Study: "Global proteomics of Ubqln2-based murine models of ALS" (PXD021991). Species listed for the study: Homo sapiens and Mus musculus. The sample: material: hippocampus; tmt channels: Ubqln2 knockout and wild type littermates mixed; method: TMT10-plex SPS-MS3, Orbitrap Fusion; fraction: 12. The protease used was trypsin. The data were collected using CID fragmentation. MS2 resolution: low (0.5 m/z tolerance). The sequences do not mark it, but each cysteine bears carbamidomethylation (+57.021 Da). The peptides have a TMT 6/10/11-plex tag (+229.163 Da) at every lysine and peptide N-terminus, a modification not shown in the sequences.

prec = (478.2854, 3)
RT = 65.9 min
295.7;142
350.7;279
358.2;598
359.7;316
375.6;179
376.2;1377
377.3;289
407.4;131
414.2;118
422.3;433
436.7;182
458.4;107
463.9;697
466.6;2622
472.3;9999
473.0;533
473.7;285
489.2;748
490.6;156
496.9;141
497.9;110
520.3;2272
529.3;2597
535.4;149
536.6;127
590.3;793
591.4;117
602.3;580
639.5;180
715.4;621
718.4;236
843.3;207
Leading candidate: DQEIQTLK
How sure: 99%
Mods: only the fixed ones; Chemical formula: C57[13C]8H111N13[15N]2O20; Theoretical neutral mass: 1431.8339 Da; Share of listed intensity explained: 42%; Precursor neutral mass: 1431.834 Da; Order not shown by the fragments: D1-E3
Assigned peaks:
ion	m/z
y(1)	376.2
y(2)	489.2
y(3)	590.3
y(4)	718.4
y(4)^2	359.7
b(3)	602.3
b(4)	715.4
b(5)	843.3
b(5)^2	422.3
b(7)^2	529.3
y(4)-H2O^2	350.7
b(6)-H2O^2	463.9
b(7)-H2O^2	520.3
y(1) M+1	377.3
y(3) M+1	591.4